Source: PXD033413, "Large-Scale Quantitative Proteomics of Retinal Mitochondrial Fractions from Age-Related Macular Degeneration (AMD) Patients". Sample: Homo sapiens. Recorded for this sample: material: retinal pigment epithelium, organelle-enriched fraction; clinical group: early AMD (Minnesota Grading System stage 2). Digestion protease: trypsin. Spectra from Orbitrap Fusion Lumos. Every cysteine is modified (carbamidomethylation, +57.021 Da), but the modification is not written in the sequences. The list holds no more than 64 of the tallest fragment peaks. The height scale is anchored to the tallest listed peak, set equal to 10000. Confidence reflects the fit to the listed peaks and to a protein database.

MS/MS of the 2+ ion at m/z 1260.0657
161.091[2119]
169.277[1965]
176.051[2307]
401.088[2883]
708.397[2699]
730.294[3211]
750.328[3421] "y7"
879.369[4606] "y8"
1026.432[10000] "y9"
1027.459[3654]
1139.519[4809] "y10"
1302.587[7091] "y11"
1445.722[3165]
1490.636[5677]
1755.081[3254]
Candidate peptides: {"VPESTGEESLSTYIFESNSEGEK": "90%"}
Elemental formula: C107H163N25O45
Mass error: -2.6 ppm
Intensity explained: 49%
Neutral mass: 2518.117 Da
Residues whose order the peaks leave open: V1-T12, S17-K23